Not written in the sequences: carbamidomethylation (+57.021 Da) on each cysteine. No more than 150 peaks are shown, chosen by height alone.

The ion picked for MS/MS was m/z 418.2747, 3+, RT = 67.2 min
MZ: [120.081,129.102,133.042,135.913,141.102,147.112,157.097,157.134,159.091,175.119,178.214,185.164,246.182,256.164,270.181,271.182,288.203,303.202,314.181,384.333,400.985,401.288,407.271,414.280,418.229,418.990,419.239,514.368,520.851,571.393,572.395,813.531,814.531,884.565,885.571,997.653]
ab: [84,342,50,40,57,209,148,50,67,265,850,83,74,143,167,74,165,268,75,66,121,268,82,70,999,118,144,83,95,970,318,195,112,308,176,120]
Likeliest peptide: VGVLAK(gg)GLLLR (confidence 99%)
Elemental formula: C57H105N17O14; Calculated monoisotopic mass: 1251.8027 Da; Precursor error: -0.3 ppm; Protein: Zinc finger RNA-binding protein (ZFR, Q96KR1); Position in protein: 791-801; Protein's organism: Homo sapiens; Observed mass: 1251.802 Da
Assigned peaks:
y5	571.393
a2	129.102
y5 13C	572.395
y7	884.565
y3	401.288
y1	175.119
y6	813.531
y7 13C	885.571
int GVL	270.181
y2	288.203
b2	157.097
b3	256.164
y8	997.653
y6 13C	814.531
y4	514.368
y6++	407.271
int AK(gg)	314.181
int GVL 13C	271.182

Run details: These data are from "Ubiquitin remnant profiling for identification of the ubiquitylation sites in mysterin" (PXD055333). Sample origin: Homo sapiens. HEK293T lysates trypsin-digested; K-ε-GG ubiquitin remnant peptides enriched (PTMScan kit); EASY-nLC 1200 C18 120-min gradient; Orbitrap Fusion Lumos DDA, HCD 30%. Recorded for this sample: strain: HEK293T; material: cells; genotype: mysterin wild type overexpression; extract: K-ε-GG ubiquitin remnant peptide enrichment. Digest: trypsin. Instrument: Orbitrap Fusion Lumos, HCD.